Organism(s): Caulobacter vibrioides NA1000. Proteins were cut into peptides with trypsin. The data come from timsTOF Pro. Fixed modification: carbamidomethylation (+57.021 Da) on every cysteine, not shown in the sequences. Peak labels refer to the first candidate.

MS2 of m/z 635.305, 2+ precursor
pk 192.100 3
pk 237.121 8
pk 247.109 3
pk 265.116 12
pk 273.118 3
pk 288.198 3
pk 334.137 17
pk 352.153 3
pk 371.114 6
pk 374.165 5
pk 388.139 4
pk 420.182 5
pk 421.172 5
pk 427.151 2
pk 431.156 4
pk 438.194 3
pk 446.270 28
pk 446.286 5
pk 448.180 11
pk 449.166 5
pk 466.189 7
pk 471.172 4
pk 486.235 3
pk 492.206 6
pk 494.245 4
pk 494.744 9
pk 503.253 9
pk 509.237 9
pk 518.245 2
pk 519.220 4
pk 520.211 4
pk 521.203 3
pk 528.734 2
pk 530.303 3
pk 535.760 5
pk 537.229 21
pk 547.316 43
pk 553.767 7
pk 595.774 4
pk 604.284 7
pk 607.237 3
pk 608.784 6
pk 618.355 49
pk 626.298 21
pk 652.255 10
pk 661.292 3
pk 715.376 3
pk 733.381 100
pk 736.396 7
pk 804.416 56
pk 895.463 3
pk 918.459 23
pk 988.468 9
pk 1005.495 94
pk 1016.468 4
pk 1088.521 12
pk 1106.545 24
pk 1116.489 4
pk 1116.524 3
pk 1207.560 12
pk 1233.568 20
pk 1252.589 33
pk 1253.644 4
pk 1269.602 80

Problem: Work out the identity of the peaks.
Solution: a2 237.121; b2-18 247.109; b2 265.116; internal SNA 273.118; y2 288.198; b3-18 334.137; b3 352.153; internal TSNA 374.165; a4 438.194; y4 446.270; b4-18 448.180; b4-17 449.166; b4 466.189; y10-18^2 494.245; y10-17^2 494.744; y10^2 503.253; b5-18 519.220; b5 537.229; y5 547.316; y11^2 553.767; y6 618.355; precursor-18^2 626.298; b6 652.255; y7-18 715.376; y7 733.381; y8 804.416; y9 918.459; y10-17 988.468; y10 1005.495; y11-18 1088.521; y11 1106.545; precursor 1269.602

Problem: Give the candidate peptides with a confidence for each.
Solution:
- YTSNADATGTLR - 99%

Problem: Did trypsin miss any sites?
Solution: Zero.

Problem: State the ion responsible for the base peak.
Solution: m/z 733.381 is identified as y7, representing the last 7 residues (DATGTLR), charge 1+.

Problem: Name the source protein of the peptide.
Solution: GDP-mannose 4,6-dehydratase (gmd, A0A0H3C5Y5), residues 106 to 117.